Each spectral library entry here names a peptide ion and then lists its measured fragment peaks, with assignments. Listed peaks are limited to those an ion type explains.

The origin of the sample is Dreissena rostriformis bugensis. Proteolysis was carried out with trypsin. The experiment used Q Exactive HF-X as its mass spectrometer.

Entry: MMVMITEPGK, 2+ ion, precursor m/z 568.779
301.19(1000) "y3"
129.10(559) "y1-18"
235.09(538) "a2"
263.09(473) "b2"
644.35(353) "y6"
147.11(269) "y1"
775.40(268) "y7"
104.05(267) "imm. M"
874.47(221) "y8"
531.28(209) "y5"
362.15(138) "b3"
130.09(123) "y1-17"
412.22(88) "y4-18"
204.13(81) "y2"
187.11(76) "y2-17"
430.23(71) "y4"
186.12(69) "y2-18"
102.06(62) "imm. E"
283.18(51) "y3-18"
Posterior probability: 99%